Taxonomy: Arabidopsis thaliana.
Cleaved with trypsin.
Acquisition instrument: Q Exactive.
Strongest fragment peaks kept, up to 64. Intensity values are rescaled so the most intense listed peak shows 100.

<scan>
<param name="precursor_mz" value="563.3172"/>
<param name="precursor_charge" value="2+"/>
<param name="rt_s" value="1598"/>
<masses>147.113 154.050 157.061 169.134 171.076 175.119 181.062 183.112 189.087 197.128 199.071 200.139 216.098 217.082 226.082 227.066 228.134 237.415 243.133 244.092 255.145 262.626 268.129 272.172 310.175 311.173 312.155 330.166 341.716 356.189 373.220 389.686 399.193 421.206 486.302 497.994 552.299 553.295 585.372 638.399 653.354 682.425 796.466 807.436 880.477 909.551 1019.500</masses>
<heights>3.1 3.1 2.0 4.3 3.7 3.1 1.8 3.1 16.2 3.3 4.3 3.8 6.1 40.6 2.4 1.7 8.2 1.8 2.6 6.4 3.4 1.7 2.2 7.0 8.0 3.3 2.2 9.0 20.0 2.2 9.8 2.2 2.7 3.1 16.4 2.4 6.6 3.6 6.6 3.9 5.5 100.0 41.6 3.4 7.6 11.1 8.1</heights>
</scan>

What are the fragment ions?
* 169.134 = internal PV-CO
* 175.119 = y1
* 189.087 = a2
* 197.128 = internal PV
* 199.071 = b2-H2O
* 200.139 = internal IN-CO
* 217.082 = b2
* 228.134 = internal IN
* 243.133 = internal EI
* 255.145 = y2-NH3
* 272.172 = y2
* 311.173 = internal NPV
* 312.155 = b3-H2O
* 330.166 = b3
* 341.716 = y6++
* 356.189 = y3-NH3
* 373.220 = y3
* 486.302 = y4
* 585.372 = y5
* 682.425 = y6
* 796.466 = y7
* 909.551 = y8

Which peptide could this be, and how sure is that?
* SEINPVLTPR	0.99

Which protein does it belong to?
Transcriptional corepressor LEUNIG (LUG, Q9FUY2), residues 301 to 310 (other genes whose proteins hold it: 3).